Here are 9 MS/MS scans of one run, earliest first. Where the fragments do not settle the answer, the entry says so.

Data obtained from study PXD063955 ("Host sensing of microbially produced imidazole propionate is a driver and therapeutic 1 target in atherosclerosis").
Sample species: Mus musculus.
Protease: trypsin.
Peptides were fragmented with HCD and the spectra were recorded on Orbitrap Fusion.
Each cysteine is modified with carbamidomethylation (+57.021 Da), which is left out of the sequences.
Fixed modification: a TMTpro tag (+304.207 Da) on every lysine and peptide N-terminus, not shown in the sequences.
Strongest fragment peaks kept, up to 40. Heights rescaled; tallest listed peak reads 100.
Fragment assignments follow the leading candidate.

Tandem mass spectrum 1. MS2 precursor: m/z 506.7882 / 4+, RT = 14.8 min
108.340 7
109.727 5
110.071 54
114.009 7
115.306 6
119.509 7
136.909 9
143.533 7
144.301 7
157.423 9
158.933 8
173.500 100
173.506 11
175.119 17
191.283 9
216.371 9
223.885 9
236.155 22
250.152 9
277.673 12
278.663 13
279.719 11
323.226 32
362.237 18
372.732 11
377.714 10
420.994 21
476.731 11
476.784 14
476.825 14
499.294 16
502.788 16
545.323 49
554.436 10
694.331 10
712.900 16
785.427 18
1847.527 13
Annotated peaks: nothing assigned
Match: unidentified

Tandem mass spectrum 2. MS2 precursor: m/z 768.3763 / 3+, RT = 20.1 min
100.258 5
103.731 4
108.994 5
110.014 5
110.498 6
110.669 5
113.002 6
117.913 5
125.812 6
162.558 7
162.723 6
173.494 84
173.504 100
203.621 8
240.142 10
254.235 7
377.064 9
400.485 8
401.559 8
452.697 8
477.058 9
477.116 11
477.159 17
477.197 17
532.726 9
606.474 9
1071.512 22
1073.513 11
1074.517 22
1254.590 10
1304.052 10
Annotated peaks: nothing assigned
Match: no confident match

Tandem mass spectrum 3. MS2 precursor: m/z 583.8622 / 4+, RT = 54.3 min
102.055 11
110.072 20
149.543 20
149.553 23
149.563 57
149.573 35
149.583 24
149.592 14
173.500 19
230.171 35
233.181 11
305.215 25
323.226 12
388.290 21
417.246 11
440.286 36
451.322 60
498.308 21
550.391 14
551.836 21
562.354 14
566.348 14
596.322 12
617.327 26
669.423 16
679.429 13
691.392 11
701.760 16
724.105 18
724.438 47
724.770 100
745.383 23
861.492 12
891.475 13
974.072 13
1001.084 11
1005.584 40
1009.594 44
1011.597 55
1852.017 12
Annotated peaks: [(451.322, "y1"), (566.348, "y2"), (679.429, "y3"), (669.423, "y6^2"), (498.308, "b3^2"), (102.055, "immonium E"), (305.215, "tag ion")]
Match: EKEPEKLDK
Confidence: 75%

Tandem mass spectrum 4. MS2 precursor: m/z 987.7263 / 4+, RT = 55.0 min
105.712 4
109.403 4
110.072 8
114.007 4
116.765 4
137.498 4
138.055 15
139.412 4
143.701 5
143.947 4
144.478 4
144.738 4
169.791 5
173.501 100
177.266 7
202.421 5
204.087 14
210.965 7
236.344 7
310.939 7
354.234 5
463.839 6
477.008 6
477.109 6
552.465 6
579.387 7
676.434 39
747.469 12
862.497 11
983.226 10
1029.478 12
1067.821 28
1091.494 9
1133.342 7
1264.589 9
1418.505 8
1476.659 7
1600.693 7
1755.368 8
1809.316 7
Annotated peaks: [(579.387, "y3"), (676.434, "y4"), (747.469, "y5"), (862.497, "y6"), (1029.478, "b21^3"), (1067.821, "b22^3"), (1091.494, "b23^3"), (983.226, "prec-H2O^4"), (110.072, "immonium H")]
Match: SDEENLKEECSSTESTQQEHEDAPGAK
Confidence: 60%

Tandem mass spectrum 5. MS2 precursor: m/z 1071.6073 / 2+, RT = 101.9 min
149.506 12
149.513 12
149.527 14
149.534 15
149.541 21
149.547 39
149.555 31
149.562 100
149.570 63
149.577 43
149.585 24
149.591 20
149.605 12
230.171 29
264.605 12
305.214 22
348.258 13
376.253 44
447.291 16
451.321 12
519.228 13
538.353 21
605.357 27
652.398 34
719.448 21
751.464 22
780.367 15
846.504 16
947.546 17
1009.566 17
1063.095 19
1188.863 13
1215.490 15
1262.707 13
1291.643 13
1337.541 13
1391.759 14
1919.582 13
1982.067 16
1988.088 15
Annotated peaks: nothing assigned
Match: none found

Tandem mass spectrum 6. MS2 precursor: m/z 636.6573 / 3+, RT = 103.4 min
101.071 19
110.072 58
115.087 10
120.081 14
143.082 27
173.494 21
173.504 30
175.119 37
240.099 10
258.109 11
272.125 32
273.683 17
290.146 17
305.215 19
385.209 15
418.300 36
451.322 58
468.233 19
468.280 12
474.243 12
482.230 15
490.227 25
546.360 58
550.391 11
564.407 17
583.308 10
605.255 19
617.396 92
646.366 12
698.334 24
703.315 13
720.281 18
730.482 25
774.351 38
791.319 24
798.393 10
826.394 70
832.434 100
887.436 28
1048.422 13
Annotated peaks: nothing assigned
Match: no reliable match

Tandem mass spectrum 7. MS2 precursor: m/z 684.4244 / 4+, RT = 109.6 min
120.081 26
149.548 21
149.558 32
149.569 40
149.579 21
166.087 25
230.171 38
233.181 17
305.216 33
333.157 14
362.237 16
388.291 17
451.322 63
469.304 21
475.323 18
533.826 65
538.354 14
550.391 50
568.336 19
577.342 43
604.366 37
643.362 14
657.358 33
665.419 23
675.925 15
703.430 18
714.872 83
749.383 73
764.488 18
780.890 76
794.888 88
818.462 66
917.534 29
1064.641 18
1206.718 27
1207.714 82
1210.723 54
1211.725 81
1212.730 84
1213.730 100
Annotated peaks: nothing assigned
Match: unassigned

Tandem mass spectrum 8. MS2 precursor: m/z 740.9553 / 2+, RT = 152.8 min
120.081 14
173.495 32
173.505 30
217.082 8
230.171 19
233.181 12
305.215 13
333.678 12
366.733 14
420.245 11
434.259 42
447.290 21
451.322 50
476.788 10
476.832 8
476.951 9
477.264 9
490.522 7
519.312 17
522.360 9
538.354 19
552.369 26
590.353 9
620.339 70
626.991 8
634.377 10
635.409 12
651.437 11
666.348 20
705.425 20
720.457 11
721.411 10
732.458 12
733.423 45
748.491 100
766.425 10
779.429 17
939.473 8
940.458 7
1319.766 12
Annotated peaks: [(451.322, "y1"), (552.369, "y2"), (651.437, "y3"), (748.491, "y4"), (434.259, "b1"), (620.339, "b2"), (733.423, "b3"), (705.425, "a3"), (305.215, "tag ion")]
Match: EWIPVTK
Confidence: 90%
Precursor error: +0.9 ppm

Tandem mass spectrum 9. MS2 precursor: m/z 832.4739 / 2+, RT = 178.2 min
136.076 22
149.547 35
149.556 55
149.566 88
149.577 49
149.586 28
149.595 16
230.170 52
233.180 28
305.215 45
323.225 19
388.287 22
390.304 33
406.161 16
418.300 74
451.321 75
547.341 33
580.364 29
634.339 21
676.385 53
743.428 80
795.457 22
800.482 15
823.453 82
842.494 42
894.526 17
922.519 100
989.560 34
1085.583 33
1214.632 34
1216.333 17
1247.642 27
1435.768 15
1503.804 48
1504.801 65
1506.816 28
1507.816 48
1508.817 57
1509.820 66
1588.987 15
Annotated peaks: [(451.321, "y1"), (989.560, "y5"), (418.300, "b1"), (547.341, "b2"), (390.304, "a1"), (800.482, "prec-CH4SO^2"), (305.215, "tag ion")]
Match: LEQFM(+15.99)MIK
Confidence: 40%
Could also be: LEQFMM(+15.99)IK, 40%
The fragments leave the site open.
Probably mixed in: IEEFVYEK, 2+, precursor 832.98. Ions: y2 580.364, b3 676.385, y3 743.428, b4 823.453, y4 842.494, b5 922.519, b6 1085.583, b7 1214.632